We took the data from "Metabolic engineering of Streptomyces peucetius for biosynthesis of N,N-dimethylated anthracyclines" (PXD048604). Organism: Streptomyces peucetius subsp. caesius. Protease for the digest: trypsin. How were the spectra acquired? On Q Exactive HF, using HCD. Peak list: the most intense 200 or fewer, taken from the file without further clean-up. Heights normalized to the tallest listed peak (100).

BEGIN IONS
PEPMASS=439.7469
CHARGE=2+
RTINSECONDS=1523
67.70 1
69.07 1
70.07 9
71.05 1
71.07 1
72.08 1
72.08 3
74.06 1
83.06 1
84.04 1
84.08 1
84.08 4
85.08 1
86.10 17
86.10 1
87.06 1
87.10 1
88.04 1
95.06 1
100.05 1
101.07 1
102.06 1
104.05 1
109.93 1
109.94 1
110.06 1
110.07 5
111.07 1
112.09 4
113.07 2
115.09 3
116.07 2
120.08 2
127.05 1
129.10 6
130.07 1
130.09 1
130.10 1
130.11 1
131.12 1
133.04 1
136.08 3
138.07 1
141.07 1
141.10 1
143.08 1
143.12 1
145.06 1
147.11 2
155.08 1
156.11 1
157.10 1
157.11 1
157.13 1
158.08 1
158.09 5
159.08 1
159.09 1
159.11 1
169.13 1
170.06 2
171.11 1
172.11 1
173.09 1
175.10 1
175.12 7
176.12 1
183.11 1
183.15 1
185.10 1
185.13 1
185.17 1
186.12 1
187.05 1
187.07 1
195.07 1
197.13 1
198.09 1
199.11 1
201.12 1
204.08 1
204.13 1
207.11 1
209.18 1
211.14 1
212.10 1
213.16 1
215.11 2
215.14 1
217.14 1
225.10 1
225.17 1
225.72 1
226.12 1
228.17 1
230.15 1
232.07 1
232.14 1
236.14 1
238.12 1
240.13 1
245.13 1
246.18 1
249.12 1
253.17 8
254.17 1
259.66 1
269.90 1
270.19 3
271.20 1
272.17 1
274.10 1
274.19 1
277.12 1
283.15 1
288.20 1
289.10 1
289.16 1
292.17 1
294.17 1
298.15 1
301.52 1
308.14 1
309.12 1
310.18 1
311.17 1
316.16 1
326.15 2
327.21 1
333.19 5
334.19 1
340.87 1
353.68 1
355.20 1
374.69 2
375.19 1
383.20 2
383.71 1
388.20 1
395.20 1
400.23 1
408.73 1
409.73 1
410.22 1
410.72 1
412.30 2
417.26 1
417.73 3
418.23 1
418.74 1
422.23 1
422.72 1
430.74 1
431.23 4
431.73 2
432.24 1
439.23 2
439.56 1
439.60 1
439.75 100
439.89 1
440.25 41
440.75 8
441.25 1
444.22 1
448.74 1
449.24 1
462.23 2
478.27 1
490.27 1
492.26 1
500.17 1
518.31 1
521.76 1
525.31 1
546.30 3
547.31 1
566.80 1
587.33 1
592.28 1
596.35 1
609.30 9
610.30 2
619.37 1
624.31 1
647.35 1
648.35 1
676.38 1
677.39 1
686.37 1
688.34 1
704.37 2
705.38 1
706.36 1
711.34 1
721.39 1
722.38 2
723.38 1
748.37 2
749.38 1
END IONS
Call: RIFETGR (secure)
PTMs: none; Formula: C38H63N13O11; Theoretical neutral mass: 877.4770 Da; Error: +2.6 ppm; Matched intensity: 66%; Bonds covered: 6 of 6; Order not fixed by the main ion series: none
Matched peaks: imm T 74.06, imm E-H2O 84.04, imm L/I 86.10, imm L/I isotope 87.10, imm E 102.06, imm R-NH3 112.09, imm F 120.08, int(TG-H2O) 141.07, y1-H2O+ 157.11, y1-NH3+ 158.09, int(TG) 159.08, y1+ 175.12, y1+ isotope 176.12, y2-NH3+ 215.11, y2+ 232.14, int(FE-CO) 249.12, b2-NH3+ 253.17, b2-NH3+ isotope 254.17, b2+ 270.19, b2+ isotope 271.20, int(FE) 277.12, y3-NH3+ 316.16, y3+ 333.19, y3+ isotope 334.19, b3-NH3+ 400.23, b3+ 417.26, p-H2O++ 430.74, p-NH3++ 431.23, p-NH3++ isotope 431.73, p-NH3++ 2nd isotope 432.24, p++ 439.75, p++ isotope 440.25, p++ 2nd isotope 440.75, p++ 3rd isotope 441.25, y4-H2O+ 444.22, y4+ 462.23, b4+ 546.30, b4+ isotope 547.31, y5-NH3+ 592.28, y5+ 609.30, y5+ isotope 610.30, b5+ 647.35, a6+ 676.38, a6+ isotope 677.39, b6-H2O+ 686.37, b6+ 704.37, b6+ isotope 705.38, y6+ 722.38, y6+ isotope 723.38